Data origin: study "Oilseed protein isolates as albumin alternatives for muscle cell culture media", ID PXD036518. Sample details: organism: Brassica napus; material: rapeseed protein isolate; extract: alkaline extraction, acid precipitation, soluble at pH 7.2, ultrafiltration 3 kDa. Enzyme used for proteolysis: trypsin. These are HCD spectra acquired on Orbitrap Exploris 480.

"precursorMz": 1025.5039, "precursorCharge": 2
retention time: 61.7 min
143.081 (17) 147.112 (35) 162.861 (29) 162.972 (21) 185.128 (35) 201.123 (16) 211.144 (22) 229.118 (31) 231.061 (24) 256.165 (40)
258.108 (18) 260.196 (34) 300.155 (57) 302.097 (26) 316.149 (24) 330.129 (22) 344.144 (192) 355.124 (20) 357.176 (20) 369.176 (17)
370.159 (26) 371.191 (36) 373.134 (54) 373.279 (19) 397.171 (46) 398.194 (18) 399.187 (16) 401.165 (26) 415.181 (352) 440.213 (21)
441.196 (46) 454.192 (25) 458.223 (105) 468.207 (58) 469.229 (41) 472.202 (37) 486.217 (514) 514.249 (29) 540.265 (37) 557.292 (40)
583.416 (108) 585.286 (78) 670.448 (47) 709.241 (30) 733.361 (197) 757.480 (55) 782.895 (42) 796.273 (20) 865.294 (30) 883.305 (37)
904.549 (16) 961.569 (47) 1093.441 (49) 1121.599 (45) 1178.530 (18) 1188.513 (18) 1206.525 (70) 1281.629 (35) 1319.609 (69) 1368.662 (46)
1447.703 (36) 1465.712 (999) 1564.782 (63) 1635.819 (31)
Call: DDLAAVPSC[Carbamidomethyl]C[Carbamidomethyl]GFSSPLLIK
Est. probability: 99%
Close rivals: -
Modified residues: carbamidomethylation on C9 and carbamidomethylation on C10
Calculated mass: 2048.9911 Da
Matched intensity: 81%
Cleavages seen: 16 of 18
Neutral mass: 2048.993 Da
Cleavage: one end was not made by the enzyme
Residues whose order the peaks leave open: P15-L16
Ions assigned: y13 (1465.712) | b5 (486.217) | b4 (415.181) | y13 2+ (733.361) | b3 (344.144) | y5 (583.416) | a5 (458.223) | b6 (585.286) | y14 (1564.782) | b5-H2O (468.207) | int(DLA) (300.155) | y7 (757.480) | y9 (961.569) | y6 (670.448) | b4-H2O (397.171) | y12 (1368.662) | y10 (1121.599) | y14 2+ (782.895) | int(LAA) (256.165) | a6 (557.292) | int(DLAA) (371.191) | y13-H2O (1447.703) | int(LA) (185.128) | y1 (147.112) | y11 (1281.629) | y2 (260.196) | y15 (1635.819) | int(DL) (229.118) | int(PSC[Carbamidomethyl]C[Carbamidomethyl]GF) (709.241) | b2 (231.061) | a3 (316.149) | int(PL) (211.144) | y3 (373.279) | int(AA) (143.081) | y8 (904.549) | int(DL-CO) (201.123)